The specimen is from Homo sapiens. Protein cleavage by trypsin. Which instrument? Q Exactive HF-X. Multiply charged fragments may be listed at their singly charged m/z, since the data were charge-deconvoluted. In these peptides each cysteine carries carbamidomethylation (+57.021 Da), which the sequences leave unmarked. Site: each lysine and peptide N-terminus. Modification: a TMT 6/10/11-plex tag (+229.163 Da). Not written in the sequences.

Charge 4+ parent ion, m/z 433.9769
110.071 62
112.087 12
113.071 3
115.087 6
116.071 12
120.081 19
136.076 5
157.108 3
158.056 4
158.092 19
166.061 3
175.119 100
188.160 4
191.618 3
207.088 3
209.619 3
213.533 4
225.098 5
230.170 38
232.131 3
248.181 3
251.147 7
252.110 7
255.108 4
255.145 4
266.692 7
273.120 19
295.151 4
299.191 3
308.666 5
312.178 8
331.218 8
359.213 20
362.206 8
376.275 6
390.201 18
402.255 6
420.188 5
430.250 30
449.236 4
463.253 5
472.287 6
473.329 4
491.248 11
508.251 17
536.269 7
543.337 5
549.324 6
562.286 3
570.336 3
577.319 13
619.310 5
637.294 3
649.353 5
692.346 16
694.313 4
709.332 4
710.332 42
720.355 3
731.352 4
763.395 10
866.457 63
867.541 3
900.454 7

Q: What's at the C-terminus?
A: R (arginine).

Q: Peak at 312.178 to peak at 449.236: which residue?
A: The residue matching the gap of 137.058 is histidine (H), residue mass 137.059.

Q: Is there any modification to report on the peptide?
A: None to report.

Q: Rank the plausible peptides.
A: {"CTAGTLHNLSHHR": "very strong"}

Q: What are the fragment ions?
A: 110.07 (imm. H); 112.09 (imm. R-NH3); 157.11 (y(1)-H2O); 158.09 (y(1)-NH3); 175.12 (y(1)); 230.17 (tag ion); 295.15 (y(2)-NH3); 312.18 (y(2)); 362.21 (a(1)); 390.20 (b(1)); 449.24 (y(3)); 463.25 (a(2)); 491.25 (b(2)); 536.27 (y(4)); 562.29 (b(3)); 619.31 (b(4)); 649.35 (y(5)); 720.36 (b(5)); 763.40 (y(6)); 900.45 (y(7))

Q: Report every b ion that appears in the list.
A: b1, b2, b3, b4 and b5.